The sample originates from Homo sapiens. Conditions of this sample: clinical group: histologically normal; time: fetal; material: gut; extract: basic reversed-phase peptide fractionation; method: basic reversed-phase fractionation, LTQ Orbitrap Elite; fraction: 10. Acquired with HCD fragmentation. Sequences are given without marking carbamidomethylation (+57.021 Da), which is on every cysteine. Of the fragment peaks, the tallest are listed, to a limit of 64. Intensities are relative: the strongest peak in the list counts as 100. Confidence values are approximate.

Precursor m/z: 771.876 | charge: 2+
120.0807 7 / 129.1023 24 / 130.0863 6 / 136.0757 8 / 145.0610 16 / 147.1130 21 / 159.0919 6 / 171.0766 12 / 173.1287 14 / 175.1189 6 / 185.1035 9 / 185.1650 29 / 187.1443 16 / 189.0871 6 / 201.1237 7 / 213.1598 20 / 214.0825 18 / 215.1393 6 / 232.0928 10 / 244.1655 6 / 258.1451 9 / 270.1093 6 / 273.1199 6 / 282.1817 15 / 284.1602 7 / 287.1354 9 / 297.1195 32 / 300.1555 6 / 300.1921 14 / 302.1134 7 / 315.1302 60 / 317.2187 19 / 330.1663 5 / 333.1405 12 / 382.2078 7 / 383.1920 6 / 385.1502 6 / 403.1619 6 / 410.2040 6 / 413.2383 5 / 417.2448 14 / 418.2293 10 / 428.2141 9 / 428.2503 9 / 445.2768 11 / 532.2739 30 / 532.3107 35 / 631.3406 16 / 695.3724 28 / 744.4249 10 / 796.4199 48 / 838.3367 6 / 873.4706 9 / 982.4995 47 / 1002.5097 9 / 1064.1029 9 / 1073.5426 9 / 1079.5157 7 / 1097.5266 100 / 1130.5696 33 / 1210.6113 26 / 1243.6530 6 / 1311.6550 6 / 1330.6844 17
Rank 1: SGSTIDWTYSQGIK, almost certain
Calculated mass: 1541.7362 Da; Protein match: Carboxypeptidase A1 (CPA1, P15085); Order not shown by the fragments: S1-G2, G12-I13
Annotation: y9+ at 1097.5266 | b4-H2O+ at 315.1302 | y7+ at 796.4199 | y8+ at 982.4995 | y5+ at 532.3107 | y6+ at 695.3724 | y10+ at 1210.6113 | y1-H2O+ at 129.1023 | y1+ at 147.1130 | y3+ at 317.2187 | b3-H2O+ at 214.0825 | b2+ at 145.0610 | int(TI-CO) at 187.1443 | y3-NH3+ at 300.1921 | int(ST-H2O) at 171.0766 | b4+ at 333.1405 | y4+ at 445.2768 | b3+ at 232.0928 | b5-H2O+ at 428.2141 | y4-NH3+ at 428.2503 | immonium Y at 136.0757 | int(DW) at 302.1134 | y9-H2O+ at 1079.5157 | int(TI) at 215.1393 | y1-NH3+ at 130.0863 | immonium W at 159.0919 | int(ST) at 189.0871 | y11+ at 1311.6550 | int(DWT-H2O) at 385.1502 | int(DWT) at 403.1619 | int(SQG) at 273.1199 | int(TID) at 330.1663